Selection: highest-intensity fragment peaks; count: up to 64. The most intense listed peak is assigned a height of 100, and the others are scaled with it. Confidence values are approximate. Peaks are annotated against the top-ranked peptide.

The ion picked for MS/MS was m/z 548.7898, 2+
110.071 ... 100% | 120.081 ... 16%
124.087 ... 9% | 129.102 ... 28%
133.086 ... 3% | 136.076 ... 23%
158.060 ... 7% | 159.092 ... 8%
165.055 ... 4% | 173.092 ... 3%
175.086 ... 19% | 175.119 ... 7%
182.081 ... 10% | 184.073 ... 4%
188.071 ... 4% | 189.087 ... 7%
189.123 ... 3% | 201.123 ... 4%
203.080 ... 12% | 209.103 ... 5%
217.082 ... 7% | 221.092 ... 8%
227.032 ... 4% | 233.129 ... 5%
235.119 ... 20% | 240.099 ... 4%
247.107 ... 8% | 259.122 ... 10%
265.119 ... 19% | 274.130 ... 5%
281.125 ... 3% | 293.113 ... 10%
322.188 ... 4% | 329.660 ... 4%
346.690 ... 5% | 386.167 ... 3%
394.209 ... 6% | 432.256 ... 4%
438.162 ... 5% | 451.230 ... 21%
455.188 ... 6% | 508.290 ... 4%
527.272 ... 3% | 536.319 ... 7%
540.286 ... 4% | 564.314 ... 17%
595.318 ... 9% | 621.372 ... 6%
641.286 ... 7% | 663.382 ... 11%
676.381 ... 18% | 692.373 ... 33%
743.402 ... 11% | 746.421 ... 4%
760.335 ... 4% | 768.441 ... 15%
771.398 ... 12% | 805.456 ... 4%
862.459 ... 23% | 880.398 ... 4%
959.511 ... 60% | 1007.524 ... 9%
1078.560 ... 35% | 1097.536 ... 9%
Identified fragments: 189.123: y2 +VA, 676.381: y6, 862.459: y7 +W, 959.511: y8 +P, 235.119: b2 +HP, 1007.524: b8, 527.272: internal PWSR, 771.398: internal PWSRMI, 110.071: immonium H, 159.092: immonium W
Sequences that fit:
#1 HPWSRMIVA [99%]
Formula: C50H77N15O11S; Monoisotopic mass: 1095.5648 Da; Protein match: Transmembrane protein 117 (TMEM117, Q9H0C3); Position in protein: 11-19; Precursor neutral mass: 1095.565 Da

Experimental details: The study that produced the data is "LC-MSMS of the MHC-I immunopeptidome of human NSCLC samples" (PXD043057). The origin of the sample is Homo sapiens. Conditions of this sample: material: lung tumor tissue; clinical group: non-small cell lung carcinoma; extract: MHC class I immunoprecipitation (W6/32), eluted peptides. The workflow contained no protease digestion step. The peptides were measured on orbitrap.